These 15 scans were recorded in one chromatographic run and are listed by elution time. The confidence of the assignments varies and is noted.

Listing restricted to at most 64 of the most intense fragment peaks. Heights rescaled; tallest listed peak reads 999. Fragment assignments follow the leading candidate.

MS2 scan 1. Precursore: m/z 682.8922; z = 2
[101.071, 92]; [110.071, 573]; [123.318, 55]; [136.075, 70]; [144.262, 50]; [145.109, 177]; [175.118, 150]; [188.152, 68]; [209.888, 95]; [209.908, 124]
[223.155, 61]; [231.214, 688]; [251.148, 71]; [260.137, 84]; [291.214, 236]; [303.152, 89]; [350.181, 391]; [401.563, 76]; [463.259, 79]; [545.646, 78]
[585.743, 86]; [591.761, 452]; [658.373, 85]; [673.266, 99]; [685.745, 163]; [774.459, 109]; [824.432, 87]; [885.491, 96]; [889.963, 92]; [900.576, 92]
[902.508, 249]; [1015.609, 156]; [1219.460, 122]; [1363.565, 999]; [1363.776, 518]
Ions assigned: immonium H at 110.071, b3 at 350.181, y6 at 902.508, y1 at 291.214, cleaved tag at 145.109, y7 at 1015.609, y5 at 774.459, y6-NH3 at 885.491, immonium Q at 101.071, y4-NH3 at 658.373, b4 at 463.259
Possible peptides:
1. (+42.01)-AVHLQVQQQK(+144.10) | 0.70

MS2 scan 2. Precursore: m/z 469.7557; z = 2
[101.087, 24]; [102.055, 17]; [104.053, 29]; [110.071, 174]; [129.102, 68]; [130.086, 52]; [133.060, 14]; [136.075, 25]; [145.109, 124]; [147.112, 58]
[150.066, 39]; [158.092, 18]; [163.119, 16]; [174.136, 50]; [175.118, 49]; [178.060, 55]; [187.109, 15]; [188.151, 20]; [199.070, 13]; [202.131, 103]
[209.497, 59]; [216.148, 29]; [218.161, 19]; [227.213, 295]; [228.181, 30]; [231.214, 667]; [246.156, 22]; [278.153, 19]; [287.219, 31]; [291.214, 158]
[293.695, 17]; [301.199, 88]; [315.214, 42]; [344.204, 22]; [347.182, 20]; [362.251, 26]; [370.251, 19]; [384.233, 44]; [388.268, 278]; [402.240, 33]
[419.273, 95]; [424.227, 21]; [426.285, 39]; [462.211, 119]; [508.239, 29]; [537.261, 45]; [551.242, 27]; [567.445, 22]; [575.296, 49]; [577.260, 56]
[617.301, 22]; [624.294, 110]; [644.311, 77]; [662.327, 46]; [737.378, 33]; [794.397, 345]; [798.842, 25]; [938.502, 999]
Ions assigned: precursor at 938.502, cleaved tag at 145.109, y6 at 624.294, b1 at 202.131, a1 at 174.136, y1 at 175.118, y5 at 537.261, b3-H2O at 384.233, b2 at 315.214, y7 at 737.378, b3 at 402.240, a2 at 287.219, y1-NH3 at 158.092
Possible peptides:
1. (+144.10)-GLSSSTSR | 0.65

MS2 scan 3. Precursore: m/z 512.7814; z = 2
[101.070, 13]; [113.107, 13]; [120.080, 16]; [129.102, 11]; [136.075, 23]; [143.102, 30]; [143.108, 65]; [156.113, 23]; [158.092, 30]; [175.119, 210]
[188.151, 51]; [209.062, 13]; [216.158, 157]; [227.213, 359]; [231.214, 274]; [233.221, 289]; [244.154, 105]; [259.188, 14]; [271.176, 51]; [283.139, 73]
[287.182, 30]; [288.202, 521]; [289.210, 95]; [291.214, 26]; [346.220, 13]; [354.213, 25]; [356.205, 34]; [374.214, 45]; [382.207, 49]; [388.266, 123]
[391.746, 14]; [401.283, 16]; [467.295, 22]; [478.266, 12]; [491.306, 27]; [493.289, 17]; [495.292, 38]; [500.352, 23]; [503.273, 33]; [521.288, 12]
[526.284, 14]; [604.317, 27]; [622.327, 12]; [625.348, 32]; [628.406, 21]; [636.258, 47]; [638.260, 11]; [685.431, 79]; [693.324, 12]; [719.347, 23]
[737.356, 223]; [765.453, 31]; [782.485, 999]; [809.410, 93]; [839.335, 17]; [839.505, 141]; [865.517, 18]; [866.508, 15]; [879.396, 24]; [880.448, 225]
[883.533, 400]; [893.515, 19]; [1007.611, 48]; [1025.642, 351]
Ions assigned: y2 at 288.202, b6 at 737.356, y1 at 175.119, y7 at 809.410, a1 at 188.151, y2-NH3 at 271.176, b3 at 374.214, b3-H2O at 356.205, b4-H2O at 503.273, b2 at 287.182, y1-NH3 at 158.092, b5-H2O at 604.317, b6-H2O at 719.347, a4 at 493.289, immonium F at 120.080, a2 at 259.188, a3 at 346.220, b5 at 622.327, b4 at 521.288
Possible peptides:
1. (+144.10)-AASFTDIR | 0.90
Precursor error: +1.1 ppm

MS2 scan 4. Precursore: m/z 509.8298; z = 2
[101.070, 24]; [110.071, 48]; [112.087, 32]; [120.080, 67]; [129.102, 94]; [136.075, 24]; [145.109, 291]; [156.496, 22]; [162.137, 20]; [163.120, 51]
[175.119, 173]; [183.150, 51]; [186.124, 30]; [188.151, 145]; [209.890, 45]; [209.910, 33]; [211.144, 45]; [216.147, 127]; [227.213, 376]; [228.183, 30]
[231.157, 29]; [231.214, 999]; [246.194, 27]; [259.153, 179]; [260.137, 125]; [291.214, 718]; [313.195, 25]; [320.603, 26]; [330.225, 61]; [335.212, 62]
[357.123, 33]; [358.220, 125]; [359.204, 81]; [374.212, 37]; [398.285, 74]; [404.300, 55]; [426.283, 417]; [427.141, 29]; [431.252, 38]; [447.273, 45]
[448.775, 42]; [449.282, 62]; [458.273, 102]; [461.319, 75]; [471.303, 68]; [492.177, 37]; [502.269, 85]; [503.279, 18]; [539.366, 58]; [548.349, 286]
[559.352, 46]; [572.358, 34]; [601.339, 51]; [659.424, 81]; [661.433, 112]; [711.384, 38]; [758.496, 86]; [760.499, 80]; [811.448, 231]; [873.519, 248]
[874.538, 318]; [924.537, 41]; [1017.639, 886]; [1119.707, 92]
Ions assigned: y1 at 291.214, cleaved tag at 145.109, y4 at 548.349, b1 at 259.153, b2 at 358.220, y5 at 661.433, y6 at 760.499, y3 at 461.319, b3 at 471.303, a2 at 330.225, y2 at 404.300, a1 at 231.157
Possible peptides:
1. (+144.10)-NVISGLK(+144.10) | 0.90
Precursor error: +2.4 ppm
Probable co-eluting peptide: (+144.10)-DRLPANLVQAQR, charge 3, m/z 508.96; its peaks: y1 at 175.119, y3 at 374.212, y4 at 502.269, y5 at 601.339, b6 at 811.448, b7 at 924.537

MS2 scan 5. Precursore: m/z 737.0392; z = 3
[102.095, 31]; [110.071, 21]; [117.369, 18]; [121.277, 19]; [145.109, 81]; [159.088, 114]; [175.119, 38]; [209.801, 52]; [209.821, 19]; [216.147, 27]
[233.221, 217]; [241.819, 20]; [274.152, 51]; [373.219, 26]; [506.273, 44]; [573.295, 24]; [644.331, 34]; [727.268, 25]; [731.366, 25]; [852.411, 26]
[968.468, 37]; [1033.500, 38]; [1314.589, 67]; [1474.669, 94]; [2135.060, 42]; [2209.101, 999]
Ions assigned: cleaved tag at 145.109, b1 at 274.152, y4 at 506.273, y1 at 175.119, y16++ at 968.468, b5 at 644.331, b13++ at 852.411, b2 at 373.219, precursor-NH3+++ at 731.366, b4 at 573.295
Possible peptides:
1. (+144.10)-EVAEAATEEQK(+144.10)NDSIMR | 0.90
Precursor error: +1.0 ppm
Source protein: Mitochondrial fission 1 protein (TRITD_1Av1G155200, A0A9R0QW55)

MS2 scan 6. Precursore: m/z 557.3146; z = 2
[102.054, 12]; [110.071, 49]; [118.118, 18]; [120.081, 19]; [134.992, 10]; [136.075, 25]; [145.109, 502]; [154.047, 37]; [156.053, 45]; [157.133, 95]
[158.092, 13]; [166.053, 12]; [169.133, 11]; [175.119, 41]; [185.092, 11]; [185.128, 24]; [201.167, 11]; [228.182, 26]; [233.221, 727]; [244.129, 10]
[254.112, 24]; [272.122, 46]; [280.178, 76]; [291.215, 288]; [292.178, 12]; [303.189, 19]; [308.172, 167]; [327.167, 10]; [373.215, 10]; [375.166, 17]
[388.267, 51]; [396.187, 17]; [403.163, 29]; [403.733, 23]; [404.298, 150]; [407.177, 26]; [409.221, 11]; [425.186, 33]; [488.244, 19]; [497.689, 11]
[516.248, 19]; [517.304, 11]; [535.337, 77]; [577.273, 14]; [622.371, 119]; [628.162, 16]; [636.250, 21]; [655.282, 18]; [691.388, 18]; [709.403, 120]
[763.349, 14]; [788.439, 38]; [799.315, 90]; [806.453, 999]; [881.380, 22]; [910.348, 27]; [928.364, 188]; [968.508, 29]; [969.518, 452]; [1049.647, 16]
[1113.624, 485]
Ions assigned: y6 at 806.453, cleaved tag at 145.109, precursor at 1113.624, y1 at 291.215, b1 at 308.172, y2 at 404.298, y5 at 709.403, y4 at 622.371, y3 at 535.337, a1 at 280.178, internal-PSS at 272.122, y6-H2O at 788.439, internal-PSSM at 403.163, immonium Y at 136.075, internal-PSS-H2O at 254.112, y6++ at 403.733, internal-PSSML at 516.248, y5-H2O at 691.388
Possible peptides:
1. (+144.10)-YPSSMLK(+144.10) | 0.90
Precursor error: +0.3 ppm

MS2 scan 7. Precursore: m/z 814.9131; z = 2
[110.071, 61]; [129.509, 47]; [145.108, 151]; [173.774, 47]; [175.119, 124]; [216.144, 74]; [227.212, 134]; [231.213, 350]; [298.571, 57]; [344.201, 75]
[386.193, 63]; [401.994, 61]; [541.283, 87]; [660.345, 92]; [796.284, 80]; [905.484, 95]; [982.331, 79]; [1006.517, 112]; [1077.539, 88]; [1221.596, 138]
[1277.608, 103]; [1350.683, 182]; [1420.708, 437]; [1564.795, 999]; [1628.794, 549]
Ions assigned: no ion series assigned
Possible peptides: no peptide assigned

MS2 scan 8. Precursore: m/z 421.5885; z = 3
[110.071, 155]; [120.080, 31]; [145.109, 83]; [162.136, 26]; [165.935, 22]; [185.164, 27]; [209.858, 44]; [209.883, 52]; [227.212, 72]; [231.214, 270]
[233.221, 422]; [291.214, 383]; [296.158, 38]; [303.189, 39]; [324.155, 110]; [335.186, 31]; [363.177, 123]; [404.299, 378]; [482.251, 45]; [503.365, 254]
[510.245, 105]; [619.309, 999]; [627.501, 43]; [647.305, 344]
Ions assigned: a4 at 619.309, y1 at 291.214, y2 at 404.299, b4 at 647.305, y3 at 503.365, immonium H at 110.071, b4++ at 324.155, cleaved tag at 145.109, immonium F at 120.080
Possible peptides:
1. (+144.10)-MFHSIVIK(+144.10) | 0.55

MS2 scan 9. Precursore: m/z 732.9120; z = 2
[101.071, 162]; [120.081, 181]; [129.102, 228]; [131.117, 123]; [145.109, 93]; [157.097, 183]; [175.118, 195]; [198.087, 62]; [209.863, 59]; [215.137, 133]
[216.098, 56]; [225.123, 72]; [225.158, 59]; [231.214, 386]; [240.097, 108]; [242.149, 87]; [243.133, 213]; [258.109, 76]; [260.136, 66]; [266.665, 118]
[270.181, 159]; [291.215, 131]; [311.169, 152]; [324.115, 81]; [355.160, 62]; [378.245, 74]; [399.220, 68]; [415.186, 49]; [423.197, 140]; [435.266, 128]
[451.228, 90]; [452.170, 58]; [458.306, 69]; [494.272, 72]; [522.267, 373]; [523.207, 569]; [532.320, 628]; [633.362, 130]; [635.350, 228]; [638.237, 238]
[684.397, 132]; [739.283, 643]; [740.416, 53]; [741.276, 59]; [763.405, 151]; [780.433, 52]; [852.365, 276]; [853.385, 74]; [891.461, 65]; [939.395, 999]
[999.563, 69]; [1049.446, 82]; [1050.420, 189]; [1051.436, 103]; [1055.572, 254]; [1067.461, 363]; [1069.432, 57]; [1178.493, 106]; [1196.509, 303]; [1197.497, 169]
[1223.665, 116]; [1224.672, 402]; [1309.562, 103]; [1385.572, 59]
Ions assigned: no ion series assigned
Possible peptides: unassigned

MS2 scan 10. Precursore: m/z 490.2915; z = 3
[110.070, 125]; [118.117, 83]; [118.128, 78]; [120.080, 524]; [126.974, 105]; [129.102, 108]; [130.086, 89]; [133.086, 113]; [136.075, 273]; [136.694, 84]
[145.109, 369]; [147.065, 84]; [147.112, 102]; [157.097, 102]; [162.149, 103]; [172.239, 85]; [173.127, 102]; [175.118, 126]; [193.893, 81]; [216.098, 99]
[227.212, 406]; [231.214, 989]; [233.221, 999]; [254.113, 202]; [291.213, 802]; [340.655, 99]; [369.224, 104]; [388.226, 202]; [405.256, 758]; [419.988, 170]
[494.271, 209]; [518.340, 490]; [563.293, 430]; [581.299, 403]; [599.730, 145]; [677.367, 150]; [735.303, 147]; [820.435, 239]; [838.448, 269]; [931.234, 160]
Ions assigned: y1 at 291.213, y2 at 405.256, y3 at 518.340, b4-H2O at 563.293, b4 at 581.299, cleaved tag at 145.109, immonium Y at 136.075, b7-H2O at 820.435, b3 at 494.271, y2-NH3 at 388.226
Possible peptides:
1. (+144.10)-YSVSISGLINK(+144.10) | 0.95
Precursor error: -0.9 ppm

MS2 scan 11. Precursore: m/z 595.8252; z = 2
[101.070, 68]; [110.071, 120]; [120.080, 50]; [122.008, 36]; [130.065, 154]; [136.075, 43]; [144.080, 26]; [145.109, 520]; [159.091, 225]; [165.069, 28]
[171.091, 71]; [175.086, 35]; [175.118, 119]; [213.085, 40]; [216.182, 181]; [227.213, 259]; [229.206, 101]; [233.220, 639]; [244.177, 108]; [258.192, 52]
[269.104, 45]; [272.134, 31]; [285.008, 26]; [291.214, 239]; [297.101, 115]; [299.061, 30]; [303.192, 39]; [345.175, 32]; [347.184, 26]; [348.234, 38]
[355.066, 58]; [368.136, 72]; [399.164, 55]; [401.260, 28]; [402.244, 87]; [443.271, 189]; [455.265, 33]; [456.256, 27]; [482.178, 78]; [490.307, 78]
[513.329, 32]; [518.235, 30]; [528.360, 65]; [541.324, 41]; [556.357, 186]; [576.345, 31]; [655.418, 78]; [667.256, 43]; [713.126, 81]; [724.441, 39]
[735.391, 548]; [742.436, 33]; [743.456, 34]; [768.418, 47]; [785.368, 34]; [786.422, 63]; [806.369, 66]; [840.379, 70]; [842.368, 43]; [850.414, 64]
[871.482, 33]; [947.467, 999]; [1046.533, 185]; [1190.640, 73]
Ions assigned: y7 at 947.467, y5 at 735.391, cleaved tag at 145.109, immonium W at 159.091, a1 at 216.182, y1 at 175.118, b1 at 244.177, y3 at 402.244, precursor at 1190.640, y6 at 850.414, internal-PDW at 399.164, immonium F at 120.080, y2-NH3 at 272.134, b3 at 456.256
Possible peptides:
1. (+144.10)-VPDWFLNR | 0.55

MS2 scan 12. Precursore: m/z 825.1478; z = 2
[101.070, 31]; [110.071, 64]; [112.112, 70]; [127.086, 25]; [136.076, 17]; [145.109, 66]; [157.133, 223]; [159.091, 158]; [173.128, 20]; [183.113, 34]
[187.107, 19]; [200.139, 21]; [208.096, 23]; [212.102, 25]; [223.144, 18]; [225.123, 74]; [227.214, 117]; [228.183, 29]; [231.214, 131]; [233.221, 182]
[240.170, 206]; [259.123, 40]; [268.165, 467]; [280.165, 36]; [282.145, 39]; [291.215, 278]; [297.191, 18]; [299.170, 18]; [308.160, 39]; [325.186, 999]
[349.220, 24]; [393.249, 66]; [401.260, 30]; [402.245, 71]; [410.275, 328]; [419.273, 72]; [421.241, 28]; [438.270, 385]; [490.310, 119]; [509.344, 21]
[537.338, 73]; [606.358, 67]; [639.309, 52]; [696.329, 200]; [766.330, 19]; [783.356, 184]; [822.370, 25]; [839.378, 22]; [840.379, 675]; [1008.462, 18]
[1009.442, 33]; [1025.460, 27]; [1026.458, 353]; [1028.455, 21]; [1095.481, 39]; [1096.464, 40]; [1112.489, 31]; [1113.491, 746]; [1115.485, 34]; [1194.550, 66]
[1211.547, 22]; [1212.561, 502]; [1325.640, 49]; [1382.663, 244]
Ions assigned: no ion series assigned
Possible peptides: unassigned

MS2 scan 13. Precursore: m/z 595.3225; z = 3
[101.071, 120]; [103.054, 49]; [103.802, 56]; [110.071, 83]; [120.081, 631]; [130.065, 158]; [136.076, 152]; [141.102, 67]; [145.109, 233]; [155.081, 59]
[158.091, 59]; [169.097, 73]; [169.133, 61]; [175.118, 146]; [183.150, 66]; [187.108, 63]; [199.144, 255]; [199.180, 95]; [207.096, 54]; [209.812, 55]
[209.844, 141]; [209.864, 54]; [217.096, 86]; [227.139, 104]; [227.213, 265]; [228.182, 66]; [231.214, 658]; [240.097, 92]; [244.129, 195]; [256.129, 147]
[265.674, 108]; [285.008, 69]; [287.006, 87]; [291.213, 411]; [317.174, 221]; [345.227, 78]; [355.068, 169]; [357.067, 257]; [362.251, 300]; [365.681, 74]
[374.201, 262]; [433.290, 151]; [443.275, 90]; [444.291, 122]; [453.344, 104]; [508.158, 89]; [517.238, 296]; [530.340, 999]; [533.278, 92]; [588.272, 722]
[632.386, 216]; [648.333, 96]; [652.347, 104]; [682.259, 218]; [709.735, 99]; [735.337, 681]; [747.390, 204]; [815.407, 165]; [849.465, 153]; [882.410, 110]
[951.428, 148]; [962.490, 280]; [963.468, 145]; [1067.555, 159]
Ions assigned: y4 at 530.340, b5 at 588.272, b6 at 735.337, immonium F at 120.081, y1 at 291.213, y2 at 362.251, b4 at 517.238, cleaved tag at 145.109, y3 at 433.290, b8-H2O at 951.428, b7 at 882.410, y4++ at 265.674, y2-NH3 at 345.227
Possible peptides:
1. (+144.10)-DAADAFFSVSVPAAK(+144.10) | 0.95
Precursor error: +3.4 ppm

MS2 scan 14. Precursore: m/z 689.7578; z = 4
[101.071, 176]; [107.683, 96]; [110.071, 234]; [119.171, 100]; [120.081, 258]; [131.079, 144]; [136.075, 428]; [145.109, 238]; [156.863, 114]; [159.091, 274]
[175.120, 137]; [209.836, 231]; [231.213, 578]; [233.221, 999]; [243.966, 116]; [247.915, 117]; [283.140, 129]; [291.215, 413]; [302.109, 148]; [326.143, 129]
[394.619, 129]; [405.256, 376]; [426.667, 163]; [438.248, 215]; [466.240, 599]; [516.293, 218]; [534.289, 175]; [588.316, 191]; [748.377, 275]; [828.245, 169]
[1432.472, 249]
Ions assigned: no ion series assigned
Possible peptides: unidentified

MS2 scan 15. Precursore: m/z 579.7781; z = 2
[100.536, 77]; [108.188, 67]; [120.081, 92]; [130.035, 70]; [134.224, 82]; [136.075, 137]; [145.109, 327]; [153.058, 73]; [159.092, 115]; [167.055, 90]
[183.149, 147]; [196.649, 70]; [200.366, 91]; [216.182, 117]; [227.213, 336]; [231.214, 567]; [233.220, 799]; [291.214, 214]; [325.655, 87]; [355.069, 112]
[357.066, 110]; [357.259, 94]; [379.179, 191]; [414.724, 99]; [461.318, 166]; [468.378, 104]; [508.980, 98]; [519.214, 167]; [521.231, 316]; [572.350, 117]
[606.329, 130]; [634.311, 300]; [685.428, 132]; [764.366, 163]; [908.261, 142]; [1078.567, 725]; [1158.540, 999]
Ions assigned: no ion series assigned
Possible peptides: no confident match

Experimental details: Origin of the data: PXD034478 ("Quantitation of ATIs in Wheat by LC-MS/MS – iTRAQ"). The study's record names Triticum aestivum and Triticum turgidum subsp. durum. Conditions of this sample: material: wholemeal flour (grain); extract: total extractable protein (50% 1-propanol, Tris-HCl, DTT), tryptic peptides; itraq mix: control cultivar (114, 116) and ATI-silenced line (115, 117). Protease: trypsin. Instrument: Q Exactive HF.